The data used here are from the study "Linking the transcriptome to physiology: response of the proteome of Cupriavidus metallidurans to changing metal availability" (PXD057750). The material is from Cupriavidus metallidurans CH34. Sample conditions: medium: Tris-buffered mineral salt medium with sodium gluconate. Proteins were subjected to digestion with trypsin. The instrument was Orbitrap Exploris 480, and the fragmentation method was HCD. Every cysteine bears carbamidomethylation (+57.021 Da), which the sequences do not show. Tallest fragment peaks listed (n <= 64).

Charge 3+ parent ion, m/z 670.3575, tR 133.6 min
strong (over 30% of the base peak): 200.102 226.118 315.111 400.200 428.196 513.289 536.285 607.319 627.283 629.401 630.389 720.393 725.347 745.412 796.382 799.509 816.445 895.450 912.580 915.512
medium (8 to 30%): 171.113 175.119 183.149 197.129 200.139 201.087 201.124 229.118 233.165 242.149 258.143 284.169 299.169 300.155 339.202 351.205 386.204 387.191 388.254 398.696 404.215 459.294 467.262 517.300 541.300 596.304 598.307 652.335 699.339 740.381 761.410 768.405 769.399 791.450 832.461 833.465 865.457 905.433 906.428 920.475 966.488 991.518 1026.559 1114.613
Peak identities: y(3) +QEK = 404.22 | y(4) +L = 517.30 | y(5) +L = 630.39 | y(6) +D = 745.41 | y(7) +A = 816.45 | y(8) +V = 915.51 | y(10) +AQ = 1114.61 | b(2) +PQ = 226.12 | b(3) +I = 339.20 | b(4) +Q = 467.26 | b(5) +E = 596.30 | b(6) +E = 725.35 | b(7) +A = 796.38 | b(8) +V = 895.45 | b(9) +A = 966.49 | y(2)-H2O = 258.14 | y(3)-H2O = 386.20 | y(3)-NH3 = 387.19 | y(9)-NH3 = 1026.56 | y(9)-H2O^2+ = 513.29 | int(AVA) = 242.15 | int(VAQ) = 299.17 | int(EAV) = 300.16
Top candidate: PQIQEEAVAQVADLLQEK
Confidence in the match: 0.99
Elemental formula: C87H145N23O31
Error: +1.5 ppm
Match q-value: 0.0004
From protein: GTP cyclohydrolase I (folE, Q1LG68)
Location: 167-184
Species: Cupriavidus metallidurans
Residues the ladder does not order: P1-Q2, Q16-K18